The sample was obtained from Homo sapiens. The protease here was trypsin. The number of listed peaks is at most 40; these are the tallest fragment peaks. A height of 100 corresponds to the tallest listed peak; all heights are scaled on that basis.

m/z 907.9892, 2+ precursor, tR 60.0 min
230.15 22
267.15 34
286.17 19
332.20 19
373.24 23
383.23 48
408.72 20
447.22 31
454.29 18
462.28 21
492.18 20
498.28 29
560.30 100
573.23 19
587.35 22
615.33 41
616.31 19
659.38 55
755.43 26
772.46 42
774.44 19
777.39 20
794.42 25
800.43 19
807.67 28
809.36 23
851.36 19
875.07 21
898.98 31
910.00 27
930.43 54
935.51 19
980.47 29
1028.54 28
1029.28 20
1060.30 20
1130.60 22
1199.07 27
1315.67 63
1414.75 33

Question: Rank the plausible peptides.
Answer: LSTVVDADEIIVLDQGK
Assignment confidence: 99%

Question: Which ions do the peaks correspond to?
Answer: {"332.20": "y3", "383.23": "b4-H2O", "447.22": "y4", "560.30": "y5", "615.33": "b6", "659.38": "y6", "755.43": "y7-NH3", "772.46": "y7", "898.98": "prec-H2O²⁺", "930.43": "b9", "1315.67": "y12", "1414.75": "y13"}